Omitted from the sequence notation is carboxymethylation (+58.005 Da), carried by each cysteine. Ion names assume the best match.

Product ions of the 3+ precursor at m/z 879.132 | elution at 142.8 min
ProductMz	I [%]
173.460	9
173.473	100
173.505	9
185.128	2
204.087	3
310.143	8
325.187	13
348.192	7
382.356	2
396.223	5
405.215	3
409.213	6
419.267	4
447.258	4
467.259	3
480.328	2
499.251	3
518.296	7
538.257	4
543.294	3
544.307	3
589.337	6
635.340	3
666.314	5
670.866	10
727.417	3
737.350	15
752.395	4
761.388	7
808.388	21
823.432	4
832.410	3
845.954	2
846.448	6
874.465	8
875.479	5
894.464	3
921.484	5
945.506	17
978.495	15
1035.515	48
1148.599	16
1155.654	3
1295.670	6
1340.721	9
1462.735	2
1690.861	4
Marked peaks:
| m/z | ion |
|---|---|
| 310.143 | y(2) +M(+31.99)K |
| 409.213 | y(3) +V |
| 538.257 | y(4) +E |
| 666.314 | y(5) +Q |
| 737.350 | y(6) +A |
| 808.388 | y(7) +A |
| 921.484 | y(8) +L |
| 978.495 | y(9) +G |
| 1035.515 | y(10) +G |
| 1148.599 | y(11) +I |
| 1295.670 | y(12) +F |
| 1690.861 | y(16) |
| 845.954 | y(16)^2 |
| 185.128 | b(2) +LA |
| 348.192 | b(3) +Y |
| 447.258 | b(4) +V |
| 518.296 | b(5) +A |
| 589.337 | b(6) +A |
| 761.388 | b(8) +GD |
| 874.465 | b(9) +L |
| 945.506 | b(10) +A |
| 1155.654 | b(12) +PI |
| 1340.721 | b(14) +NA |
| 1462.735 | y(14)-H2O |
| 419.267 | a(4) |
| 325.187 | PIN internal |
| 396.223 | APIN internal |
| 405.215 | AYVA internal |
| 543.294 | PINAF internal |
Hits:
  LAYVAAGDLAPINAFIGGLAAQEVM(+31.99)K (prob. 0.90)
Formula: C119H191N29O36S | Theoretical neutral mass: 2634.3727 Da | Explained intensity: 59% | Cleavages seen: 20 of 25 | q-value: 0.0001 | Residues the ladder does not order: L1-A2, G7-D8, P11-I12, N13-A14, M25-K26

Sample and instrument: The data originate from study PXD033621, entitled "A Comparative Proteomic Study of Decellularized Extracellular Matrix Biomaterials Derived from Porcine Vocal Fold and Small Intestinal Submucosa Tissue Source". Biological source: Sus scrofa. Sample conditions: material: small intestinal submucosa; treatment: decellularized (commercial). Protease for the digest: trypsin. The mass spectrometer used for acquisition was Orbitrap Fusion.